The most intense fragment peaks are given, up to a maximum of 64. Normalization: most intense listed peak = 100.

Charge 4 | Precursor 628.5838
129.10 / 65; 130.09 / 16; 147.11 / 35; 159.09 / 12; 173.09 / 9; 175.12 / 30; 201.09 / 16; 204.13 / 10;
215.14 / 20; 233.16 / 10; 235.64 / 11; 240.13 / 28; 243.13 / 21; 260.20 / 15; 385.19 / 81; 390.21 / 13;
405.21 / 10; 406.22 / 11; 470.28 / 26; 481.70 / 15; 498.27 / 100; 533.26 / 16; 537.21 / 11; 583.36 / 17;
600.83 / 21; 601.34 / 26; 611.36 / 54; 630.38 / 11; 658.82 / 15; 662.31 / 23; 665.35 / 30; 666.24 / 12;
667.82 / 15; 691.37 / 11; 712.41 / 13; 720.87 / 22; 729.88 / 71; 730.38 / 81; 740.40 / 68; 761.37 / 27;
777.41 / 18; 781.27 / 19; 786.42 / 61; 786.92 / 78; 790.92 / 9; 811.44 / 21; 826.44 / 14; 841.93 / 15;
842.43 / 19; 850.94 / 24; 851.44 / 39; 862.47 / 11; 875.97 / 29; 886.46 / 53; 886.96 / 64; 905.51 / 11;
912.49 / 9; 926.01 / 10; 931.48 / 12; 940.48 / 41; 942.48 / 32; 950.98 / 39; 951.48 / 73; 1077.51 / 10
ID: RNNLLQ[+0.9840]AELEELRAVVEQTER [99%]
Formula: C105H179N33O38
Mass error: -1.1 ppm
Peak labels:
  173.09 int. Q[+0.9840]A-CO
  175.12 y1
  201.09 int. Q[+0.9840]A
  215.14 int. LQ[+0.9840]-CO
  243.13 int. LQ[+0.9840]
  385.19 b3
  405.21 y3
  406.22 b7^2+
  470.28 a4
  498.27 b4
  533.26 y4
  583.36 a5
  600.83 y10^2+
  601.34 y10^2+ M+1
  611.36 b5
  662.31 y5
  665.35 y11^2+
  712.41 a6
  720.87 y12-H2O^2+
  729.88 y12^2+
  730.38 y12^2+ M+1
  740.40 b6
  761.37 y6
  777.41 y13-H2O^2+
  786.42 y13^2+
  786.92 y13^2+ M+1
  790.92 b13^2+
  811.44 b7
  826.44 b14^2+
  841.93 y14-H2O^2+
  842.43 y7-H2O
  850.94 y14^2+
  851.44 y14^2+ M+1
  875.97 b15^2+
  886.46 y15^2+
  886.96 y15^2+ M+1
  931.48 y8
  940.48 b8
  950.98 y16^2+
  951.48 y16^2+ M+1

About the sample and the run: The biological material was derived from Homo sapiens. Experimental condition: clinical group: histologically normal; time: fetal; material: heart; extract: basic reversed-phase peptide fractionation; method: basic reversed-phase fractionation, LTQ Orbitrap Elite; fraction: 07. Cleavage enzyme: trypsin. Ions fragmented via HCD.